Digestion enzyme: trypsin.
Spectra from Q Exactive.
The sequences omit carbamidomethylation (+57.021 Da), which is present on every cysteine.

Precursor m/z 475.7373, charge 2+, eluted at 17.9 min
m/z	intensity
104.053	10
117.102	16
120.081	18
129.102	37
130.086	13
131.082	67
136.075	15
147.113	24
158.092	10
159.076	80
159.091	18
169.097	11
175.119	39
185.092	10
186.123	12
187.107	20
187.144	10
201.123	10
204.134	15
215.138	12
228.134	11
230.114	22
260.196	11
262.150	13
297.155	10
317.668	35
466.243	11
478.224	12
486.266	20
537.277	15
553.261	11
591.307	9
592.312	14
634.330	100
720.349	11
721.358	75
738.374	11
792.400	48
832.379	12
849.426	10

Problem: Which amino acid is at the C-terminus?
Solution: Residue: arginine (R).

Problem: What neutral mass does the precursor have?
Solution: 949.460 Da, obtained as 2 × (m/z − 1.00728).

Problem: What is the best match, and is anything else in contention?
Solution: SAASPAQYR, probability 99%

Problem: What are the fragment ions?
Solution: a2 = 131.082, imm(Y) = 136.075, y1-NH3 = 158.092, b2 = 159.076, PA internal = 169.097, y1 = 175.119, SP internal = 185.092, b3 = 230.114, PAQ internal = 297.155, y5 2+ = 317.668, y3 = 466.243, y4 = 537.277, y5 = 634.330, y6 = 721.358, y7 = 792.400